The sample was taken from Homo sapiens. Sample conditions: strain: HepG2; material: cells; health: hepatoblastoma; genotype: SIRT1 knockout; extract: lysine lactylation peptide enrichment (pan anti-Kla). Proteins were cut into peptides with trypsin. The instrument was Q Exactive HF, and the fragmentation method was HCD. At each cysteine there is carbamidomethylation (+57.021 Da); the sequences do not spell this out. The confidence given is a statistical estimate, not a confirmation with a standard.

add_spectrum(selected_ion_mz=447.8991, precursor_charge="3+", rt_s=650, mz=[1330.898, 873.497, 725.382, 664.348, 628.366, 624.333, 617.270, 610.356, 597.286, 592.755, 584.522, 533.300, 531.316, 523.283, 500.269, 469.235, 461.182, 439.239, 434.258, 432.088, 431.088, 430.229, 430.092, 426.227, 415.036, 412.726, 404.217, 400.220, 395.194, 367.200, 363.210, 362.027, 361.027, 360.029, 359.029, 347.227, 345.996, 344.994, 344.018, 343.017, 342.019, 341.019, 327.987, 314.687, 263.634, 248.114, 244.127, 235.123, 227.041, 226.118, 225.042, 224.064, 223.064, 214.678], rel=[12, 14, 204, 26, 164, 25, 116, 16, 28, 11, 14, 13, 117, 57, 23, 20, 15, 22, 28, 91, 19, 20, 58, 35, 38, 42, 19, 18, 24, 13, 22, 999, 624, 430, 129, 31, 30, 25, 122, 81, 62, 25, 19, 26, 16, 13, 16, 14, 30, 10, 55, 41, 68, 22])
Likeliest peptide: KDGVCGPPPSK(+72.02)K (confidence 0.30); alternatively KDGVCGPPPSKK(+72.02) (confidence 0.05)
Precursor neutral mass: 1340.675 Da
Ion assignments, taking the likeliest candidate: 226.12 (b2-H2O) | 244.13 (b2) | 314.69 (y5²⁺) | 347.23 (y2) | 363.21 (y6²⁺) | 400.22 (b4) | 434.26 (y3) | 531.32 (y4) | 610.36 (y5-H2O) | 617.27 (b6) | 628.37 (y5)